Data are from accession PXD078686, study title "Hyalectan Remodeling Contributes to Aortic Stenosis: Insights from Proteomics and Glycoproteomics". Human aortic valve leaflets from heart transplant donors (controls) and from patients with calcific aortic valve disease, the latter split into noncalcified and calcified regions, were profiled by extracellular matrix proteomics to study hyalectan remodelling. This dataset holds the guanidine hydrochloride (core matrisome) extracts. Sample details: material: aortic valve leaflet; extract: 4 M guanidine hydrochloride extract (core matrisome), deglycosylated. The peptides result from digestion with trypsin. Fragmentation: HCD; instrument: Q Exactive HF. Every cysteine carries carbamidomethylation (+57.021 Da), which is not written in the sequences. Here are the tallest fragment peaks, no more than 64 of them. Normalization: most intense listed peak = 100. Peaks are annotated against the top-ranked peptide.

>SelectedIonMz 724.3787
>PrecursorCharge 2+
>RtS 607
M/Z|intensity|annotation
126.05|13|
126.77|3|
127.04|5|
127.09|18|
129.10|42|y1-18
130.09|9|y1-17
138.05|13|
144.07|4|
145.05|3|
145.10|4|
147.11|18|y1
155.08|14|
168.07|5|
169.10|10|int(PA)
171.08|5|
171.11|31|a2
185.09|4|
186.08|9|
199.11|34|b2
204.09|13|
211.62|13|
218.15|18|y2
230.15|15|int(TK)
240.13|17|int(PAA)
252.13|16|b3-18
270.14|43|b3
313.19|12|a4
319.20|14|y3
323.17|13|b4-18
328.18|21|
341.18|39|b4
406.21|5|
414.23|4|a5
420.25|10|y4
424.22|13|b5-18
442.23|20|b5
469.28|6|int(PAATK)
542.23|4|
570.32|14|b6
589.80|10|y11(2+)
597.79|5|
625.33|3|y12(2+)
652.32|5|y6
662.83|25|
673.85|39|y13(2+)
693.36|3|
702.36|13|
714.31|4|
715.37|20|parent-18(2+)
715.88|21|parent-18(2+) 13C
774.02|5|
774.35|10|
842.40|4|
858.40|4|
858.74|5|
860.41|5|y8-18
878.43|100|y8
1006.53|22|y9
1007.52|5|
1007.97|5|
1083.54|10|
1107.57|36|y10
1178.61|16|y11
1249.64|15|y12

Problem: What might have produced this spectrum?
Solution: TPAATKPEMTTTAK
Probability correct: 99%